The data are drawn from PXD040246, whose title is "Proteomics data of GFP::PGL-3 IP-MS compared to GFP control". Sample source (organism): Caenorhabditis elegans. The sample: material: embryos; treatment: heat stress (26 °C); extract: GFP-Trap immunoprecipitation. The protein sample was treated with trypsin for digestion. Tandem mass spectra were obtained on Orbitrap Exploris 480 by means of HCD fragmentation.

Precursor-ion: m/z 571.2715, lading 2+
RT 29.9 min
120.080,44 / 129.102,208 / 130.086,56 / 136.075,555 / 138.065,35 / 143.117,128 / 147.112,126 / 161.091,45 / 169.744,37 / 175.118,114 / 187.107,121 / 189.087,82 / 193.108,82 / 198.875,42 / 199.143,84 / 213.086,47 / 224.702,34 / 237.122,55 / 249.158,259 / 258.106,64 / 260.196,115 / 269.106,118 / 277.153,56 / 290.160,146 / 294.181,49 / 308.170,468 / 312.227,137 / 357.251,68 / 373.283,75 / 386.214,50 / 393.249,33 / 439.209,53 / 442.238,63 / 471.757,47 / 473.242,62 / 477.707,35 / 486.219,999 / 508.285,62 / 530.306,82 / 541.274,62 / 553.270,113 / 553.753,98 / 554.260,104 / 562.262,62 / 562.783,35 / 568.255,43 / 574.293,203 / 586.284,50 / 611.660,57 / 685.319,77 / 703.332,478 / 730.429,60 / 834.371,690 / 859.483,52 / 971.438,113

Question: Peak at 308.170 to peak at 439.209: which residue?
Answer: gap=131.039; residue=methionine (M); residue mass=131.040

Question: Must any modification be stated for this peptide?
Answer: The answer is no.

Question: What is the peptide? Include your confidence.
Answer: GIHMETSGPGR
Confidence: probable, 90%

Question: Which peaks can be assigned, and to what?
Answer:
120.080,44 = unknown / 129.102,208 = unknown / 130.086,56 = unknown / 136.075,555 = unknown / 138.065,35 = unknown / 143.117,128 = a2 / 147.112,126 = unknown / 161.091,45 = internal-TS-CO / 169.744,37 = unknown / 175.118,114 = y1 / 187.107,121 = unknown / 189.087,82 = internal-TS / 193.108,82 = unknown / 198.875,42 = unknown / 199.143,84 = unknown / 213.086,47 = unknown / 224.702,34 = unknown / 237.122,55 = y5++ / 249.158,259 = unknown / 258.106,64 = unknown / 260.196,115 = unknown / 269.106,118 = internal-HM / 277.153,56 = unknown / 290.160,146 = b3-H2O / 294.181,49 = unknown / 308.170,468 = b3 / 312.227,137 = unknown / 357.251,68 = unknown / 373.283,75 = unknown / 386.214,50 = y4 / 393.249,33 = unknown / 439.209,53 = b4 / 442.238,63 = unknown / 471.757,47 = unknown / 473.242,62 = y5 / 477.707,35 = y9-NH3++ / 486.219,999 = y9++ / 508.285,62 = unknown / 530.306,82 = unknown / 541.274,62 = unknown / 553.270,113 = unknown / 553.753,98 = unknown / 554.260,104 = unknown / 562.262,62 = p-H2O++ / 562.783,35 = unknown / 568.255,43 = b5 / 574.293,203 = y6 / 586.284,50 = unknown / 611.660,57 = unknown / 685.319,77 = y7-H2O / 703.332,478 = y7 / 730.429,60 = unknown / 834.371,690 = y8 / 859.483,52 = unknown / 971.438,113 = y9

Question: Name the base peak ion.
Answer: The signal at m/z 486.219 corresponds to y9++, namely the last 9 residues (HMETSGPGR), charge 2+.

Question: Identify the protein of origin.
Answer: DNA replication licensing factor mcm-5 (mcm-5, Q21902), residues 297 to 307.

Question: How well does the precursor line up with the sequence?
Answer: The error is -5.4 ppm relative to the theoretical m/z of 571.2746.

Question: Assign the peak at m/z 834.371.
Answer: The m/z 834.371 peak is y8, meaning the last 8 residues (METSGPGR), charge 1+.